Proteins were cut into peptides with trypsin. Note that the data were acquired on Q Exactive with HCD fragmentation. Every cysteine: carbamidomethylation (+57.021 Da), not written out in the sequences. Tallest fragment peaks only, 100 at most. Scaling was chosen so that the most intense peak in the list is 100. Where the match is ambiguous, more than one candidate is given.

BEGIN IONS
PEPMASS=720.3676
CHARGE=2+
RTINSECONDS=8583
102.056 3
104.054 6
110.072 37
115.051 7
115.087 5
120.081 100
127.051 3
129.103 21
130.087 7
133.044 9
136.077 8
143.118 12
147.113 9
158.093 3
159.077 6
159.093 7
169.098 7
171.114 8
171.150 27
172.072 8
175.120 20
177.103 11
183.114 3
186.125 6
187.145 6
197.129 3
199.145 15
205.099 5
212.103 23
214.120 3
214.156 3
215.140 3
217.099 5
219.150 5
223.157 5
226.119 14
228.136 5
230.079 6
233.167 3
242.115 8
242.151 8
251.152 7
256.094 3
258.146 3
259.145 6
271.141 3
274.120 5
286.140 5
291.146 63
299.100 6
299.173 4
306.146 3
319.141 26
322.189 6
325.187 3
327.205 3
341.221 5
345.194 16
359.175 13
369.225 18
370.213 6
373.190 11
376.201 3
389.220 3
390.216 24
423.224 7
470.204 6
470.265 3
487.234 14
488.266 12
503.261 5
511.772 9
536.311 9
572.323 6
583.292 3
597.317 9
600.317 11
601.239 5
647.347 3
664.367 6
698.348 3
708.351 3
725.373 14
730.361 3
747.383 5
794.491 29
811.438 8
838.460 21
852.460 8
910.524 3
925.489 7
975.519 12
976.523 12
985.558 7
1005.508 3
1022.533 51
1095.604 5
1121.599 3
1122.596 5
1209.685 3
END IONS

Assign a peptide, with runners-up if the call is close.
GGGFVPNFQLFEK (confident)

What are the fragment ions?
Imm-E (102.056); b2 (115.051); Imm-F (120.081); y1-H2O (129.103); y1-NH3 (130.087); y1 (147.113); b3 (172.072); y2-H2O (258.146); a4 (291.146); b4 (319.141); internal PNF (359.175); internal FQL (389.220); y3 (423.224); internal PNFQ (487.234); y8-NH3 2+ (503.261); y8 2+ (511.772); y4 (536.311); internal PNFQL (600.317); y5-NH3 (647.347); y5 (664.367); internal PNFQLF (747.383); y6 (811.438); y7 (925.489); y8-NH3 (1005.508); y8 (1022.533); y9 (1121.599)